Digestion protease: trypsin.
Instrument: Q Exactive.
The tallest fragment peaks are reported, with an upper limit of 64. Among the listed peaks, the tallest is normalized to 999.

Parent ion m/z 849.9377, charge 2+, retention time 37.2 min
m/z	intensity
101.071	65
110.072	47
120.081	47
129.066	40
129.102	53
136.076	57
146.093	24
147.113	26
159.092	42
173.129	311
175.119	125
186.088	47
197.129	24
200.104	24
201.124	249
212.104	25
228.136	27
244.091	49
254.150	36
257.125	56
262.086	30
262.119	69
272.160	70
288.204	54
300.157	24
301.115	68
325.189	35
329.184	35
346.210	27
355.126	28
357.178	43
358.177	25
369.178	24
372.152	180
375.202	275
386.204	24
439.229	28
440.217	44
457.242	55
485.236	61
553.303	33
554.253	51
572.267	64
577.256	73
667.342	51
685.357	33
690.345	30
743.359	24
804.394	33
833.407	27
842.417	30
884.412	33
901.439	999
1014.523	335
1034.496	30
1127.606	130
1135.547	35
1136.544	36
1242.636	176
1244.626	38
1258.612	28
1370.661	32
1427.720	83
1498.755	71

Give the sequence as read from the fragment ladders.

Charge 2+ and m/z 849.9377 put the neutral mass of the precursor at 1697.861 Da.

From a start of water plus a proton (19.018), the y ions read from the C-terminal end:
y1 175.119: +156.101 = R
y3 375.202: +200.083 = a gap (could be A + E, in either order)
y5 577.256: +202.054 = a gap (could be D + S, in either order)
y6 690.345: +113.089 = L/I
y7 804.394: +114.049 = N
y8 901.439: +97.045 = P
y9 1014.523: +113.084 = L/I
y10 1127.606: +113.083 = L/I
y11 1242.636: +115.030 = D
y13 1427.720: +185.084 = a gap (could be A + N, or G + Q, in either order)
y14 1498.755: +71.035 = A
Delta (MH+ - last y): 200.11 = a gap (could be L/I + S, or T + V, in either order)

From a start of one proton (1.007), the b ions read from the N-terminal end:
b2 201.124: +200.117 = a gap (could be L/I + S, or T + V, in either order)
b3 272.160: +71.036 = A
b4 329.184: +57.024 = G
b5 457.242: +128.058 = Q
b6 572.267: +115.025 = D
b7 685.357: +113.090 = L/I

These steps get as far as {200.117}AGQDLLPNL{202.054}{200.083}R, leaving the gaps open. Each L may be isoleucine.

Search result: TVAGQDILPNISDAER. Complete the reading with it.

- TV: calculated 200.116, observed 200.117
- SD: calculated 202.059, observed 202.054
- AE: calculated 200.080, observed 200.083
Its calculated mass is 1697.858 Da, and the precursor gives 1697.861.

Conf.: 99%
Ion assignments:
m/z 175.119: y1
m/z 375.202: y3
m/z 577.256: y5
m/z 690.345: y6
m/z 804.394: y7
m/z 901.439: y8
m/z 1014.523: y9
m/z 1127.606: y10
m/z 1242.636: y11
m/z 1427.720: y13
m/z 1498.755: y14
m/z 201.124: b2
m/z 272.160: b3
m/z 329.184: b4
m/z 457.242: b5
m/z 572.267: b6
m/z 685.357: b7
m/z 358.177: y3-NH3
m/z 884.412: y8-NH3
m/z 254.150: b3-H2O
m/z 439.229: b5-H2O
m/z 440.217: b5-NH3
m/z 554.253: b6-H2O
m/z 667.342: b7-H2O
m/z 173.129: a2
m/z 129.066: internal-AG
m/z 186.088: internal-GQ
m/z 212.104: internal-PN
m/z 228.136: internal-NI
m/z 244.091: internal-QD
m/z 257.125: internal-AGQ
m/z 301.115: internal-GQD
m/z 325.189: internal-LPN
m/z 357.178: internal-QDI
m/z 372.152: internal-AGQD
m/z 101.071: imm. Q